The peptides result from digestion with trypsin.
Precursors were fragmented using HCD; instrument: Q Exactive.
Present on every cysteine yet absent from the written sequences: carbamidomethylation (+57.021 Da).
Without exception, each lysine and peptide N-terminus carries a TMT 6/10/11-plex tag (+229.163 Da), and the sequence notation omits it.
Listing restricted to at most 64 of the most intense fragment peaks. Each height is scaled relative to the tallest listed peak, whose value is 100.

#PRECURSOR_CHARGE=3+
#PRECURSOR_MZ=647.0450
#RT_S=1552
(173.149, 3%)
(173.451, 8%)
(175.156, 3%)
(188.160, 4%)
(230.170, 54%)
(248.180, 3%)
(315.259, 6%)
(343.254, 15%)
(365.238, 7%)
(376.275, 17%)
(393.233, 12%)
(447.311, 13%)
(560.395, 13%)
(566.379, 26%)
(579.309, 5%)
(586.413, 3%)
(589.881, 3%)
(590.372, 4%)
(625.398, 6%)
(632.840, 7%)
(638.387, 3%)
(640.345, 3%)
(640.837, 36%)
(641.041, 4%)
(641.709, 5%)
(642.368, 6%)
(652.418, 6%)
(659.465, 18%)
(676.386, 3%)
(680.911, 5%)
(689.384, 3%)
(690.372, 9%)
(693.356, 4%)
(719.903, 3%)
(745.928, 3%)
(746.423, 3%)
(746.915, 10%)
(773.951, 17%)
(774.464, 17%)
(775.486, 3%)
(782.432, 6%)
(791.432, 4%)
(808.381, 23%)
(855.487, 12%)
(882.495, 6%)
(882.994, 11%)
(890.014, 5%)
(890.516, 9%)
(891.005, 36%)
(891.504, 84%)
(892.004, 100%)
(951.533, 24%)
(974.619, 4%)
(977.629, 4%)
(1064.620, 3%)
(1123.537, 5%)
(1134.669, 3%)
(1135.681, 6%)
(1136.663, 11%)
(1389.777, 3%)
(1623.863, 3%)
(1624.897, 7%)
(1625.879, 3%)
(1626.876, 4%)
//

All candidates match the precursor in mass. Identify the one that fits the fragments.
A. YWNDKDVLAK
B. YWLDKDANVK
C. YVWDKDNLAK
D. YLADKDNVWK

Selected: A, YWNDKDVLAK. Looking at matched b and y ions, we get 15 for A, 6 for B, 8 for C and 5 for D.

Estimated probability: 99%
Peak identities: 230.170 intact tag, 365.238 a1, 376.275 y1, 393.233 b1, 447.311 y2, 560.395 y3, 566.379 y6 2+, 579.309 b2, 640.837 b6 2+, 641.041 parent-H2O 3+, 659.465 y4, 680.911 y8 2+, 690.372 b7 2+, 693.356 b3, 746.915 b8 2+, 773.951 y9 2+, 782.432 b9 2+, 808.381 b4